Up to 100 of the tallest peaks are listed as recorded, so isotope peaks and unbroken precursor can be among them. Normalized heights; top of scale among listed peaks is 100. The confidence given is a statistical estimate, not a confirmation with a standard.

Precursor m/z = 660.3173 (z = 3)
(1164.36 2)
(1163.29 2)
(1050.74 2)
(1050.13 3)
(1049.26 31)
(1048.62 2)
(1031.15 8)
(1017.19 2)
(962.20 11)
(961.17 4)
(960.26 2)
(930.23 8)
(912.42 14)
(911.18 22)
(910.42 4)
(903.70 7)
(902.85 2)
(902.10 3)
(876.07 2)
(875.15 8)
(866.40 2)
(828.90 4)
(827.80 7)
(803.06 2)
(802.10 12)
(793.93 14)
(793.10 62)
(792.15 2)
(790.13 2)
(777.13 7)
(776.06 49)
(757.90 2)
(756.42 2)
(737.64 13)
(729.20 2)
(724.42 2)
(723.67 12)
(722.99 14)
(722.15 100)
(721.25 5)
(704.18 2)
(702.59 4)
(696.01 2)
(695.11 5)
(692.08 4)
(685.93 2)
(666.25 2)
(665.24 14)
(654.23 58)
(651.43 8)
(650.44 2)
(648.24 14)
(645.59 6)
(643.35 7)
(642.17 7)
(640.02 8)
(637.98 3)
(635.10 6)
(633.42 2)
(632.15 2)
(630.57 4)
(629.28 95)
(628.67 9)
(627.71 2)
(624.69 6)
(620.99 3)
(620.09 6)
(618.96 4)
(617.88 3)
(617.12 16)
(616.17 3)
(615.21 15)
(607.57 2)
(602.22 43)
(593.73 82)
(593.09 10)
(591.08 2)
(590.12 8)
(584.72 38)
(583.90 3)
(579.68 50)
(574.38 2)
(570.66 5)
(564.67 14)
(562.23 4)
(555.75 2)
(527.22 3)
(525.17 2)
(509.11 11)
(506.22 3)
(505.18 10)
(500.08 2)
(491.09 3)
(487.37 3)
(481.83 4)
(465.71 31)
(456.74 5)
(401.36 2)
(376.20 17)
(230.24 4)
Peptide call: (+229.16)-TC(+57.02)VADE(+57.02)SHAGC(+57.02)EK(+229.16)
Estimated confidence: 0.90
Modifications: a TMT 6/10/11-plex tag on the N-terminus, carbamidomethylation on C2, carbamidomethylation on E6, carbamidomethylation on C11 and a TMT 6/10/11-plex tag on K13; Theoretical neutral mass: 1977.9290 Da; Precursor mass error: +0.5 ppm; Explained intensity: 65%; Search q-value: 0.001; Source protein: Albumin (ALB, P02769); Location: 76-88; Protein's organism: Bos taurus
Peak assignments: y1 at 376.20, y6++ at 465.71, b2 at 491.09, y2 at 505.18, y2 13C at 506.22, y7++ at 509.11, b8-H2O++ at 584.72, b3 at 590.12, b3 13C at 591.08, b8++ at 593.73, y8++ at 602.22, b9++ at 629.28, p-H2O+++ at 654.23, y3 at 665.24, y3 13C at 666.25, y10++ at 695.11, y4 at 722.15, y4 13C at 722.99, b11++ at 737.64, b5 at 776.06, b5 13C at 777.13, y5 at 793.10, y5 13C at 793.93, b12++ at 802.10, y6 at 930.23, b6 at 962.20, b7 at 1049.26, b7 13C at 1050.13

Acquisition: Origin (species): Mus musculus. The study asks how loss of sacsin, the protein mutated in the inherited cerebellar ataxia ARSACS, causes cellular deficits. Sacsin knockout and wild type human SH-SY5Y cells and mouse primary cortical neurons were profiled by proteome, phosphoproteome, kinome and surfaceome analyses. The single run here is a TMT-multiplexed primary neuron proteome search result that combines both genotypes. Digestion enzyme: trypsin. Fragmentation by CID. Fragment masses are of low resolution, good to about 0.5 m/z.